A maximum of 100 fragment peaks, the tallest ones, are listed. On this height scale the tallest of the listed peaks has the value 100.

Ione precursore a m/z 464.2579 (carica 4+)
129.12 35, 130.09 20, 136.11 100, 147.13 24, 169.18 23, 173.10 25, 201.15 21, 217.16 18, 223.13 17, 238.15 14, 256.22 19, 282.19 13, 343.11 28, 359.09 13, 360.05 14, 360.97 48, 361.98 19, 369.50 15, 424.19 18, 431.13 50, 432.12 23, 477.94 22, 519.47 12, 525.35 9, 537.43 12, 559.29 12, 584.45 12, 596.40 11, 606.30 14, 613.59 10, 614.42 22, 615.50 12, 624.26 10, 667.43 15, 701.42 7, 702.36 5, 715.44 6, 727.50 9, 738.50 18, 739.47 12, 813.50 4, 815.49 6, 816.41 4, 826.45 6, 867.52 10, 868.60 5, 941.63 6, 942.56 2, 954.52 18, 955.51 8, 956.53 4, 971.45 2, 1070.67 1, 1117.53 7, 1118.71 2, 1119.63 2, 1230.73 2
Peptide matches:
- LSPGTPALYSEAAAHLKK 99%
Calculated monoisotopic mass: 1853.0047 Da
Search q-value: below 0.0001
Protein match: Erythrocyte membrane protein band 4.1 like 4b (Epb41l4b, A2ALK6)
Organism: Mus musculus
Observed mass: 1853.002 Da
Order taken from the database: L1-S2, P3-A7, H15-K17
Fragment annotation:
ion	m/z
y1-H2O	129.12
Imm-Y	136.11
y1	147.13
a2	173.10
b2	201.15
y9++	477.94
y4	525.35
y5	596.40
b7-H2O	606.30
b7	624.26
y6	667.43
y7	738.50
y8	867.52
y8 isotope	868.60
y9	954.52
y9 isotope	955.51
y10	1117.53
y10 isotope	1118.71
y11	1230.73

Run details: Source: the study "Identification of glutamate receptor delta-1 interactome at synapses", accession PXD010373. This sample is of Mus musculus origin. The study maps proteins that bind the glutamate receptor delta-1 (GluD1) at developing synapses, to explain how it organises inhibitory synapses. GluD1 was immunoprecipitated from synaptic membrane fractions of postnatal day 15 mouse brains in three independent replicates, each compared with a control pull-down using total rabbit IgG. Sample details: strain: Swiss; material: brain synaptic membrane fraction; time: postnatal day 15; extract: immunoprecipitation, on-bead tryptic digest. Proteins were proteolysed with trypsin. Mass spectrometer: Orbitrap Fusion Lumos. Fragmentation method: HCD. Fragment tolerance: 0.5 m/z.